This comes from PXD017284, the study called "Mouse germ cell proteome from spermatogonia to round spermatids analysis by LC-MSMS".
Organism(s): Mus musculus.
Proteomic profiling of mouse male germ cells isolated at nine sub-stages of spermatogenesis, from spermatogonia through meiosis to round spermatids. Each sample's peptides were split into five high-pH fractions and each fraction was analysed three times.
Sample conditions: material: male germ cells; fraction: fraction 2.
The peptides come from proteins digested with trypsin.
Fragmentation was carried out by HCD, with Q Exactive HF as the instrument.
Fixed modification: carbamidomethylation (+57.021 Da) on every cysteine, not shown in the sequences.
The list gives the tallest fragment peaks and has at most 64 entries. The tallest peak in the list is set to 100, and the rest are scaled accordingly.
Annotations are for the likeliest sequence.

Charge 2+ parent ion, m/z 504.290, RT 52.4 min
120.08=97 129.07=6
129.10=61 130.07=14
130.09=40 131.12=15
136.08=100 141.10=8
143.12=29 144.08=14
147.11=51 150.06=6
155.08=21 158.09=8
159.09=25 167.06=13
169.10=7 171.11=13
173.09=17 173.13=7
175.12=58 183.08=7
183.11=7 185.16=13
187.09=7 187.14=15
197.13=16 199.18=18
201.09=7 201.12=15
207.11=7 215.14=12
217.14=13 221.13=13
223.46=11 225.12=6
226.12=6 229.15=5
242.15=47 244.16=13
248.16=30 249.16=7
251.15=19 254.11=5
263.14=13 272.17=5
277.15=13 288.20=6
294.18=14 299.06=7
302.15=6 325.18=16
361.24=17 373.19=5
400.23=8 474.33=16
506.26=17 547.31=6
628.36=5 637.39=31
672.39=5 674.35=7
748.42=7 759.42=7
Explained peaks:
| m/z | ion |
|---|---|
| 147.11 | y1 +K |
| 248.16 | y2 +T |
| 361.24 | y3 +L |
| 474.33 | y4 +L |
| 637.39 | y5 +Y |
| 201.09 | b2 +EA |
| 129.10 | y1-H2O |
| 130.09 | y1-NH3 |
| 229.15 | y4-NH3 2+ |
| 183.08 | b2-H2O |
| 254.11 | b3-H2O |
| 173.09 | a2 |
| 242.15 | int. AAV |
| 136.08 | Y immonium |
Putative IDs:
1) EAAVYLLTK (0.99)
Bonds covered: 6 of 8
Protein: Microtubule-actin cross-linking factor 1, isoforms 1/2/3/4 (Macf1, Q9QXZ0)
Neutral mass: 1006.565 Da
Order not shown by the fragments: E1-A2, A3-V4